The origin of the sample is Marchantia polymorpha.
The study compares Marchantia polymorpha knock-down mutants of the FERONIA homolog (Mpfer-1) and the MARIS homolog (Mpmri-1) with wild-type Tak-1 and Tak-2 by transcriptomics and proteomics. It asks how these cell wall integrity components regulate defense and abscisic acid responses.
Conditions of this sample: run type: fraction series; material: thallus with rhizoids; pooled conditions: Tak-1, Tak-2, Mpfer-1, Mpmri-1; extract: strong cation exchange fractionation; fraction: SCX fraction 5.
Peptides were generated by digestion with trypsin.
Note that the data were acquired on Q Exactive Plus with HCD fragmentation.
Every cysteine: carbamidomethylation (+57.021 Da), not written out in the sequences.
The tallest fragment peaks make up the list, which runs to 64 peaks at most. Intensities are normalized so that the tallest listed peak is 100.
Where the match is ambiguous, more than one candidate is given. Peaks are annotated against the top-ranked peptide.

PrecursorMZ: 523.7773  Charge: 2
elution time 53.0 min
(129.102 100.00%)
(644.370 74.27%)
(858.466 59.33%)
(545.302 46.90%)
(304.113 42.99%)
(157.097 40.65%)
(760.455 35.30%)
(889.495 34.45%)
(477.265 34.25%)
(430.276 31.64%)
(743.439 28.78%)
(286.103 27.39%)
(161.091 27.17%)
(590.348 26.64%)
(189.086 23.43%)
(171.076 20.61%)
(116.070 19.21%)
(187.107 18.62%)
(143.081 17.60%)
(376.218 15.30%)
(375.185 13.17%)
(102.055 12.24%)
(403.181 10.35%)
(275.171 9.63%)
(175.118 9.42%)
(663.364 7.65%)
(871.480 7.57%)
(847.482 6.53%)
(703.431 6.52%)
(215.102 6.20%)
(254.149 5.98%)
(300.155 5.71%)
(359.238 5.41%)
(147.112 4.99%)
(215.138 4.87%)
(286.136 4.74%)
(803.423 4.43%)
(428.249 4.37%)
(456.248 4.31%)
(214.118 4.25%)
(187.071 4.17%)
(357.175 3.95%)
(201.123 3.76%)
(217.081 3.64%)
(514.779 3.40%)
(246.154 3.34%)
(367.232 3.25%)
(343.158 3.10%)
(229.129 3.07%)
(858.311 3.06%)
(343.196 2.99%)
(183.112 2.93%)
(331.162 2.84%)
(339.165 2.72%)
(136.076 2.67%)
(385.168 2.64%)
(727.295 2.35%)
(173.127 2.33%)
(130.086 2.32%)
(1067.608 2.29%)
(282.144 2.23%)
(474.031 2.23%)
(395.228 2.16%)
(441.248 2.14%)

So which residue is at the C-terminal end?
Arginine, R.

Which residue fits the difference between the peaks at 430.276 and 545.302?
With a residue mass of 115.027, aspartate (D) matches the gap of 115.026.

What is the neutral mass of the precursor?
1045.540 Da = 2 × (m/z − 1.00728).

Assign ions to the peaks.
y1 at 175.118 | y2 at 246.154 | y3 at 359.238 | y4 at 430.276 | y5 at 545.302 | y6 at 644.370 | y7 at 743.439 | y8 at 858.466 | b2 at 189.086 | b3 at 304.113 | b4 at 403.181 | y2-NH3 at 229.129 | b2-H2O at 171.076 | b3-H2O at 286.103 | b4-H2O at 385.168 | a2 at 161.091 | a4 at 375.185 | int. DA at 187.071 | int. DV-CO at 187.107 | int. DV at 215.102 | int. TD at 217.081 | int. DAI at 300.155

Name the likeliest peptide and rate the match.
{"STDVVDAIAR": "99%"}
Probably mixed in: GVEGLITTGAK [z=2] - y1 at 147.112 | b2 at 157.097 | y3 at 275.171 | b3 at 286.136 | b4 at 343.158 | y4 at 376.218 | y5 at 477.265 | y6 at 590.348 | y7 at 703.431 | y8 at 760.455 | y9 at 889.495